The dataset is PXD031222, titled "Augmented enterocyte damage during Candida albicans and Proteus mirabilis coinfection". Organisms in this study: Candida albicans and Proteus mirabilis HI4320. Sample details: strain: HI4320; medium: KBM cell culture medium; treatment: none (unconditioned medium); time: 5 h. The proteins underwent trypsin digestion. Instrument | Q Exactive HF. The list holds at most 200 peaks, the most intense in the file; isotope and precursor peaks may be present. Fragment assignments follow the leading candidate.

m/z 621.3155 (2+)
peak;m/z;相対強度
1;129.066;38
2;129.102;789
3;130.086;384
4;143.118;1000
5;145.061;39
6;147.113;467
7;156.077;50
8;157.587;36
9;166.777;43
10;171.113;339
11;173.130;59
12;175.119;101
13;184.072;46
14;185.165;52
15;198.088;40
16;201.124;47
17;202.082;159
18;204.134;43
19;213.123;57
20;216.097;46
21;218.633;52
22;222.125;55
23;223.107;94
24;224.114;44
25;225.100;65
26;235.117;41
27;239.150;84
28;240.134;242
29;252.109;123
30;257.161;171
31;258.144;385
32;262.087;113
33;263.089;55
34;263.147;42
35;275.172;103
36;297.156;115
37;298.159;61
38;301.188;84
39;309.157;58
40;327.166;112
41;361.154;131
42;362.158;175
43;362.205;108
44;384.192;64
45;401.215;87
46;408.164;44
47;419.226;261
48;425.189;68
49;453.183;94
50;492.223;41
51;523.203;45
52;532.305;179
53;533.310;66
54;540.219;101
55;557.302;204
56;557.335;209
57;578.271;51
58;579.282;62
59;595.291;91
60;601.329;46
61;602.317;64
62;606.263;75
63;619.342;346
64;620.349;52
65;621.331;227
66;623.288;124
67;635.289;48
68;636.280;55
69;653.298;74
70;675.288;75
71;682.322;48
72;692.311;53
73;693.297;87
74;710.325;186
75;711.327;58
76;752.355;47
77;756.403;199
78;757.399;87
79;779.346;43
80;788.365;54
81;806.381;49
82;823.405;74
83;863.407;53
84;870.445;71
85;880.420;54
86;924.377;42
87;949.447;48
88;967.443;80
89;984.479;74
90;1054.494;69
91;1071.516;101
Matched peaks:
ion	m/z
y1	147.113
y2	275.172
y3	362.205
y4	419.226
y5	532.305
y6	619.342
y7	756.403
y8	870.445
y9	984.479
y10	1071.516
b2	171.113
b3	258.144
b6	623.288
b7	710.325
b8	823.405
b9	880.420
b10	967.443
y1-H2O	129.102
y1-NH3	130.086
y2-H2O	257.161
y4-H2O	401.215
y6-H2O	601.329
y6-NH3	602.317
y10-NH3	1054.494
b3-H2O	240.134
b6-NH3	606.263
b7-H2O	692.311
b7-NH3	693.297
b8-NH3	806.381
b9-NH3	863.407
b10-H2O	949.447
a2	143.118
a6	595.291
a7	682.322
int GS	145.061
int LS-CO	173.130
int SN-H2O	184.072
int SQ-H2O	198.088
int LS	201.124
int SN	202.082
int SQ	216.097
int NH-CO	224.114
int HS	225.100
int NH	252.109
int SNNH	453.183
y5+i	533.310
y6+i	620.349
b7+i	711.327
Leading candidate: GLSNNHSLGSQK (confident)
Calculated mass: 1240.6160 Da
Error: +0.3 ppm
Backbone bonds with an ion: 10 of 11
Species: Proteus mirabilis
Neutral mass: 1240.616 Da